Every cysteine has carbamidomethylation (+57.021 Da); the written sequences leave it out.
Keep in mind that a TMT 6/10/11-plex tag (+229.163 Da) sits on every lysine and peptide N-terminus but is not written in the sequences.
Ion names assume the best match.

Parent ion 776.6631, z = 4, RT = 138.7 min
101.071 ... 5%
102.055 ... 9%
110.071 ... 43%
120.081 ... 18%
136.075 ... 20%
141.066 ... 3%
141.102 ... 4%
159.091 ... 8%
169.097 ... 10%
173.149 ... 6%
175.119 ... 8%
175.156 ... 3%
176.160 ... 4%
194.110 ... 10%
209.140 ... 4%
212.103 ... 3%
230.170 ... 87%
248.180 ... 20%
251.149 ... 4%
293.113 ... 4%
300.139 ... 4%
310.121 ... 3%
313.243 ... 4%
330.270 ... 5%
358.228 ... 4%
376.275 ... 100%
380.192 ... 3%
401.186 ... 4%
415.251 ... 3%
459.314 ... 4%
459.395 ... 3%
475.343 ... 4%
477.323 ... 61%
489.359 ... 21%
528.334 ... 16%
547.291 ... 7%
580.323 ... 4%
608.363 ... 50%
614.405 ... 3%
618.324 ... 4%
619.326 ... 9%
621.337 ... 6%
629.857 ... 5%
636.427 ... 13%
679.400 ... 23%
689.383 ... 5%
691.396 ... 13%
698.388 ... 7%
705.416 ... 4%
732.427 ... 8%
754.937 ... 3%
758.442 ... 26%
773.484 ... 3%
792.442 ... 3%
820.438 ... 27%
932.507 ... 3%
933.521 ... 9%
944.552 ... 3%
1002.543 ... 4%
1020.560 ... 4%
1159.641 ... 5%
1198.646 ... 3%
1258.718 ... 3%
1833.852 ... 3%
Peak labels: 376.275 = y1; 230.170 = cleaved tag; 110.071 = immonium H; 820.438 = b5; 489.359 = y2; 136.075 = immonium Y; 120.081 = immonium F; 528.334 = b3; 636.427 = y3; 691.396 = b4; 933.521 = b6; 102.055 = immonium E; 698.388 = y10²⁺; 1159.641 = y8; 689.383 = y10-H2O²⁺; 629.857 = y9²⁺; 101.071 = immonium Q; 358.228 = b1; 293.113 = internal YE; 1020.560 = b7; 251.149 = internal LH; 580.323 = y8²⁺; 1002.543 = b7-H2O; 380.192 = internal ELH; 773.484 = y4; 944.552 = y6; 1258.718 = y9; 415.251 = b2; 754.937 = y11²⁺; 792.442 = a5
Top candidate: QGLYELSANNFELHVSQGNHFIK, 0.99
Mods: only the fixed ones
Calculated mass: 3102.6293 Da
Protein match: Thioredoxin domain-containing protein 5 (Txndc5, Q91W90)
Measured neutral mass: 3102.623 Da
Order not fixed by the main ion series: A8-E12, S16-Q17, G18-N19

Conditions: Species sampled: Mus musculus. Experimental condition: material: primary lung fibroblasts; tmt channels: control, hypoosmotic, hyperosmotic, low temperature, high temperature (duplicates) mixed in one run. Cleaved with trypsin. Which instrument and fragmentation? Q Exactive and HCD.